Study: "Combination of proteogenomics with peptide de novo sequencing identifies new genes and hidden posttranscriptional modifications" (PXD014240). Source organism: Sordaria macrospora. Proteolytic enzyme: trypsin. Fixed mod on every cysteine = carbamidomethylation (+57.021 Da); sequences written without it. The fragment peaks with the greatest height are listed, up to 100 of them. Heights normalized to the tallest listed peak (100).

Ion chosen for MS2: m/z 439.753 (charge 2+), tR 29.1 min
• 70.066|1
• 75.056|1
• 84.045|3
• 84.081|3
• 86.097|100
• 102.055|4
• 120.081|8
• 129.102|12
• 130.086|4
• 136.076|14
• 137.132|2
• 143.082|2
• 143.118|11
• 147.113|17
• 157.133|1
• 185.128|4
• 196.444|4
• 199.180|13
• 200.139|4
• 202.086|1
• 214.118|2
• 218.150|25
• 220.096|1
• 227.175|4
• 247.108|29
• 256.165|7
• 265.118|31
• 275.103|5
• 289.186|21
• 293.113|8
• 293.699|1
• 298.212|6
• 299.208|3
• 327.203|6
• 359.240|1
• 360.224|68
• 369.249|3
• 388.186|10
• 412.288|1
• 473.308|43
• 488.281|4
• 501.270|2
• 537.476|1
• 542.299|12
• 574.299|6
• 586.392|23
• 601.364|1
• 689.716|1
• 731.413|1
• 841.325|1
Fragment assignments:
* 147.113 = y1
* 218.150 = y2
* 289.186 = y3
* 360.224 = y4
* 473.308 = y5
* 586.392 = y6
* 293.699 = y6^2
* 293.113 = b2
* 129.102 = y1-H2O
* 130.086 = y1-NH3
* 200.139 = y2-H2O
* 275.103 = b2-H2O
* 388.186 = b3-H2O
* 501.270 = b4-H2O
* 102.055 = a1
* 265.118 = a2
* 143.082 = AA internal
* 157.133 = IA-CO internal
* 185.128 = IA internal
* 199.180 = LI-CO internal
* 214.118 = AAA internal
* 227.175 = LI internal
* 256.165 = IAA internal
* 298.212 = LIA internal
* 327.203 = IAAA internal
* 369.249 = LIAA internal
* 84.045 = immonium E-H2O
* 84.081 = immonium K-NH3
* 86.097 = immonium L/I
* 136.076 = immonium Y
Proposed sequence: EYLIAAAK, probability 0.99
Modifications: none
Calculated monoisotopic mass: 877.4909 Da
Matched intensity: 83%
Organism: Sordaria macrospora
Order not shown by the fragments: E1-Y2